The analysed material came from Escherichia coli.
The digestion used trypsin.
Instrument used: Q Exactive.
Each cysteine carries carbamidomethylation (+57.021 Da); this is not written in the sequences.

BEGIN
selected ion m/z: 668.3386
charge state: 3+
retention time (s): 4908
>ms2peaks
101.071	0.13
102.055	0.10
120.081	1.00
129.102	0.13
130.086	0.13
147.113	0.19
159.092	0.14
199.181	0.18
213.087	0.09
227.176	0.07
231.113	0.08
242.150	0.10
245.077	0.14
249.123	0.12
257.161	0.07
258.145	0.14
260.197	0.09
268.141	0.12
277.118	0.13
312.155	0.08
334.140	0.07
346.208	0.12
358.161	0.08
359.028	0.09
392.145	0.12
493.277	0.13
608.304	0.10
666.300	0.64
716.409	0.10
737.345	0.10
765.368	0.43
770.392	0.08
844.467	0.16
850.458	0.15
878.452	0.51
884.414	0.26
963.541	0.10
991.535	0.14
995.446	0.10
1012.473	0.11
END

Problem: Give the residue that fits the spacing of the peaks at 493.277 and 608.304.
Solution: The two peaks differ by 115.027; this matches aspartate (D), residue mass 115.027.

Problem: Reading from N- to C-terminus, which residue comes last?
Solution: Lysine [K].

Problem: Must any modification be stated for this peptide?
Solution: Yes (cyclisation to pyroglutamate on the N-terminus).

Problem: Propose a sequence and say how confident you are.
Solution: (pyro)-QRWPDVLLQFEDFAQK (99%)

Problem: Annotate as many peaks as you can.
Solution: 101.071 imm. Q | 102.055 imm. E | 120.081 imm. F | 129.102 y1-H2O | 130.086 y1-NH3 | 147.113 y1 | 159.092 imm. W | 199.181 internal LL-CO | 213.087 internal PD | 227.176 internal LL | 242.150 internal LQ | 245.077 internal ED | 249.123 internal FE-CO | 257.161 y2-H2O | 258.145 y2-NH3 | 268.141 b2 | 277.118 internal FE | 312.155 internal PDV | 334.140 internal DFA | 346.208 y3 | 392.145 internal FED | 493.277 y4 | 608.304 y5 | 666.300 b5 | 737.345 y6 | 765.368 b6 | 850.458 a7 | 878.452 b7 | 884.414 y7 | 963.541 a8 | 991.535 b8 | 995.446 y8-NH3 | 1012.473 y8

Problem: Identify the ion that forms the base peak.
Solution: Peak at m/z 120.081, assigned imm. F: the immonium ion of phenylalanine.

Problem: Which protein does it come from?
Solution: NAD-dependent malic enzyme (maeA, Q8XAS9), residues 236 to 251.

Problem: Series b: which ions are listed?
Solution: b2, b5, b6, b7 and b8.